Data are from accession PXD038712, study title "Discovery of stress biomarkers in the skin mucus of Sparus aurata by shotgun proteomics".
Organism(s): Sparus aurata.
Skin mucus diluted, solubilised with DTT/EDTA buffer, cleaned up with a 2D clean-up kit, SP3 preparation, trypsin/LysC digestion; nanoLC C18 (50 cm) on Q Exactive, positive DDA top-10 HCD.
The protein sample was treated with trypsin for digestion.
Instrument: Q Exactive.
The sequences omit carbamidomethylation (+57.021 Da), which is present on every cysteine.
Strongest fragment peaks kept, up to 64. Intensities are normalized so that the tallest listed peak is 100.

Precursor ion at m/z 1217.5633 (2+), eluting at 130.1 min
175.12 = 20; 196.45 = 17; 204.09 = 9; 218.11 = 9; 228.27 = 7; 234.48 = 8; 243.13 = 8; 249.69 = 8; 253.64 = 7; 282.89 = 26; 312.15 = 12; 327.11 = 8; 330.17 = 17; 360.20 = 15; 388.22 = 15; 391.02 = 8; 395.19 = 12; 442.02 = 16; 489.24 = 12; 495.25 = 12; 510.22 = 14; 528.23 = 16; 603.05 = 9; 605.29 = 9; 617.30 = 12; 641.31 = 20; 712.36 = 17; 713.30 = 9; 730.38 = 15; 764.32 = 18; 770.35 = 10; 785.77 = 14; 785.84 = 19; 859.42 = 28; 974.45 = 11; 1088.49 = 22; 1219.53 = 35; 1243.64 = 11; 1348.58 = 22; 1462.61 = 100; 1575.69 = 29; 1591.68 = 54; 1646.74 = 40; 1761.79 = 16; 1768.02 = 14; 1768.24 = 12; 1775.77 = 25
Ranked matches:
1) ETVTDLEAINEMNDELQENAR [probable]
Mods: none | Calculated monoisotopic mass: 2433.0966 Da | Error: +6.4 ppm | Share of listed intensity explained: 55% | Backbone bonds with an ion: 15 of 20 | Source protein: Dynactin subunit 1 (DCTN1, A0A671VQY2) | Location: 460-480 | Species: Sparus aurata | Precursor neutral mass: 2433.112 Da
Assigned peaks:
y1	175.12
int(LE)	243.13
b3-H2O	312.15
b3	330.17
y3	360.20
y4	489.24
b5-H2O	528.23
y5	617.30
b6-H2O	641.31
y6	730.38
b7-H2O	770.35
b8	859.42
y8	974.45
y9	1088.49
y10	1219.53
y11	1348.58
y12	1462.61
b14	1575.69
y14	1646.74
y15	1775.77